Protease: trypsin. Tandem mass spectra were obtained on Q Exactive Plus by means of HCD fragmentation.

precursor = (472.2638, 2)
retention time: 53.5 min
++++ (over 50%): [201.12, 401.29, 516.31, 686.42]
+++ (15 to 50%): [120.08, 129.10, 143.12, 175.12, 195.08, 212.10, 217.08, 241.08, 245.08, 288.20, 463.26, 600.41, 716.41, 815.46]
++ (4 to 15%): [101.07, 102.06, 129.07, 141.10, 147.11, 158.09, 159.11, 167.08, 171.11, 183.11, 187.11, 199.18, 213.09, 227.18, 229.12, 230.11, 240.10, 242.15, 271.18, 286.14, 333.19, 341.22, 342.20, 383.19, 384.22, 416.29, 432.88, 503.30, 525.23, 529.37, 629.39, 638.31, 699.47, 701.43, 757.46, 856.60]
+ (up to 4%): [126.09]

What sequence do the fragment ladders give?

The precursor has m/z 472.2638 and charge 2+, which gives a neutral mass of 942.513 Da.

Take water plus a proton (19.018) as the start and read the y series from the C-terminus:
y1 175.12: +156.10 = R
y2 288.20: +113.08 = L/I
y3 401.29: +113.09 = L/I
y4 516.31: +115.02 = D
y5 629.39: +113.08 = L/I
y6 686.42: +57.03 = G
y7 815.46: +129.04 = E
Final y -> MH+: 128.06 = Q

The matched peptide reads QEGLDLIR and has a calculated mass of 942.513 Da. The masses do not tell L from I, so that choice is not read from the ladders.

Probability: 99%
Peak identities:
* 101.07 = a1
* 102.06 = Imm-E
* 143.12 = int. GL-CO
* 158.09 = y1-NH3
* 171.11 = int. GL
* 175.12 = y1
* 199.18 = int. LI-CO
* 201.12 = int. LD-CO
* 227.18 = int. LI
* 229.12 = int. LD
* 230.11 = a2
* 240.10 = b2-H2O
* 241.08 = b2-NH3
* 271.18 = y2-NH3
* 286.14 = int. GLD
* 288.20 = y2
* 342.20 = int. LDL
* 401.29 = y3
* 463.26 = parent-H2O++
* 516.31 = y4
* 525.23 = b5-H2O
* 629.39 = y5
* 638.31 = b6-H2O
* 686.42 = y6
* 815.46 = y7